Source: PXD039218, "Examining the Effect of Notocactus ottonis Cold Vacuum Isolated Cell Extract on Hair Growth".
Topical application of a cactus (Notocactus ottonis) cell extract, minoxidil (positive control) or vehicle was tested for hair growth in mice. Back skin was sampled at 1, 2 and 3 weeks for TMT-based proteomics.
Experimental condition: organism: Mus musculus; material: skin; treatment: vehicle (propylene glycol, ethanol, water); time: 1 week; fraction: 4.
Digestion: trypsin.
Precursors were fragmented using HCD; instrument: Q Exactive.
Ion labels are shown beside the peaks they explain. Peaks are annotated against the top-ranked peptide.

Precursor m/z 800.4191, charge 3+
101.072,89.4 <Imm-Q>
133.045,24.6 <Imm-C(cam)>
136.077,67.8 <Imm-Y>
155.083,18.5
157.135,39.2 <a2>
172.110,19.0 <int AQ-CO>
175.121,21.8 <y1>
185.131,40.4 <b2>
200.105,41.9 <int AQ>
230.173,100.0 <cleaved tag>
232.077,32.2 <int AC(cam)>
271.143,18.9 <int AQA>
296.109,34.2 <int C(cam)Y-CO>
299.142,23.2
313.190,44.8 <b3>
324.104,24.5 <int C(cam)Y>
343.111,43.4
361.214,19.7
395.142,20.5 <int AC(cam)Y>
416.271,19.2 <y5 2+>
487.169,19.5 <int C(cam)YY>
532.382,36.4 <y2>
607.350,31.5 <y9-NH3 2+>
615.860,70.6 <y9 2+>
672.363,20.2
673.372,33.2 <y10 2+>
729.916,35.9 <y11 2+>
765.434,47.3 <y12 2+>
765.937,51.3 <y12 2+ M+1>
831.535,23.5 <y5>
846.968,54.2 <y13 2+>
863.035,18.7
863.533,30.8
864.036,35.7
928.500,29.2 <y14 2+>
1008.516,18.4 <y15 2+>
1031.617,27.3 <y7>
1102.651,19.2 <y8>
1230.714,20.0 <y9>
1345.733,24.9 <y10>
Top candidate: IAQAC(cam)YYALDQAAELGEK(tmt)R 0.99
PTMs: carbamidomethylation on C5 and a TMT 6/10/11-plex tag on K18 | Error: +8.4 ppm | Matched intensity: 85% | Cleavages seen: 14 of 18 | Order not shown by the fragments: I1-A2, A13-E14, L15-E17